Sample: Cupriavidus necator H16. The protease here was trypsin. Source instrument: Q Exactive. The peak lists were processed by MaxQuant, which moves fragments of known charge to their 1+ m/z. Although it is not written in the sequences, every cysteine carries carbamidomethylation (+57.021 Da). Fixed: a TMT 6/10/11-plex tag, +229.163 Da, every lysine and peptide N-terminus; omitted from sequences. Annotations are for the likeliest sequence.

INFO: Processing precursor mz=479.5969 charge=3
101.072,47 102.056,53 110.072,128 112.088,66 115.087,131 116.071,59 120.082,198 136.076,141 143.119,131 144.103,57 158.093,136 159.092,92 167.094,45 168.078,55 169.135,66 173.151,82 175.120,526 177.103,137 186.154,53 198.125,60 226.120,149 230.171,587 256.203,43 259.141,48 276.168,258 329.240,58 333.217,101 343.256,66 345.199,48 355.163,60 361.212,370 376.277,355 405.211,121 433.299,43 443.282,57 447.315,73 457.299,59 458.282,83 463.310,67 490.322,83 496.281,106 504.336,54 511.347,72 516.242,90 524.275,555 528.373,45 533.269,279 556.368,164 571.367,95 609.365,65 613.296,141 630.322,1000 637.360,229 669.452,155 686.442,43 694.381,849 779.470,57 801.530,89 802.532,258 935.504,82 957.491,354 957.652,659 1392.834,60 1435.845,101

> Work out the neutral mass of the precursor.
1435.769 Da [(m/z − 1.00728) × 3].

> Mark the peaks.
101.072 [Q immonium] | 102.056 [E immonium] | 112.088 [R-17 immonium] | 136.076 [Y immonium] | 158.093 [y1-17] | 175.120 [y1] | 198.125 [internal PQ-28] | 226.120 [internal PQ] | 230.171 [intact tag] | 259.141 [y2-17] | 276.168 [y2] | 333.217 [a1] | 355.163 [internal PQE] | 361.212 [b1] | 405.211 [y3] | 496.281 [a2] | 516.242 [y4-17] | 524.275 [b2] | 533.269 [y4] | 609.365 [a3] | 613.296 [y5-17] | 630.322 [y5] | 637.360 [b3] | 694.381 [b4]

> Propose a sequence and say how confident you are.
MYIGIPQETR
Posterior probability: 99%